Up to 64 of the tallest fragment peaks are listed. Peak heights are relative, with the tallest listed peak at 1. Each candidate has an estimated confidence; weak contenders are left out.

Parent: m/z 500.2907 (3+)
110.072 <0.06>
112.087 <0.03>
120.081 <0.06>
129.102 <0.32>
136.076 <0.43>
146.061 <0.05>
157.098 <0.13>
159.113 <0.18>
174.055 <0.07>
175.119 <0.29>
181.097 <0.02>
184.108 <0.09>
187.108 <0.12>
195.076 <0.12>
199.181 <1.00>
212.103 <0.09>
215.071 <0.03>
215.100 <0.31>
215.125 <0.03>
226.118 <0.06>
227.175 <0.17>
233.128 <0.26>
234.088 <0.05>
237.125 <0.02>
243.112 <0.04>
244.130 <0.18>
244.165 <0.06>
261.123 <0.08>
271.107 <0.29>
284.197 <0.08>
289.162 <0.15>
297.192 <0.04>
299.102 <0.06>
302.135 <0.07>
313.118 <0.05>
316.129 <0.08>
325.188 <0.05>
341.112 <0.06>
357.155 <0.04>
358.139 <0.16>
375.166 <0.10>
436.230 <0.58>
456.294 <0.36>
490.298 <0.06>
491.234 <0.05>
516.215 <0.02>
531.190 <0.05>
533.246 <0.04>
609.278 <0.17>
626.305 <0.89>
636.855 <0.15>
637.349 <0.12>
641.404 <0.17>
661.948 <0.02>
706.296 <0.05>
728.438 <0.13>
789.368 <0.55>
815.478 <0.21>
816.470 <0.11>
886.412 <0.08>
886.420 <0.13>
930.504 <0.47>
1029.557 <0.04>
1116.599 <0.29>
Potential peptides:
#1 IIGVSVDSSGKPALR: 99%
Modifications: none
Elemental formula: C65H115N19O21
Calculated monoisotopic mass: 1497.8515 Da
Precursor mass error: -0.8 ppm
Matched intensity: 36%
Bond coverage: 10 of 14
Protein match: Glycine cleavage system P protein (LOC100845191, I1HQW3)
Order not fixed by the main ion series: G10-K11, P12-L14
Peak labels: 112.087 immonium R-NH3 | 175.119 y1 | 199.181 a2 | 226.118 internal GVS-H2O | 227.175 b2 | 244.130 internal GVS | 284.197 b3 | 297.192 internal KPA | 302.135 internal SVD | 456.294 y4 | 636.855 y13++ | 641.404 y6 | 728.438 y7 | 815.478 y8 | 930.504 y9 | 1029.557 y10 | 1116.599 y11

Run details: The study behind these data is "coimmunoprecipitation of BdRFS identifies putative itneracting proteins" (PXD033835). Material from Brachypodium distachyon was analysed. Sample conditions: material: leaf; health: healthy; extract: co-immunoprecipitation eluate, in-gel trypsin digest. The peptides come from proteins digested with trypsin. Instrument of acquisition: Q Exactive HF. Where isotope peaks gave a fragment's charge, it was converted to its singly charged m/z.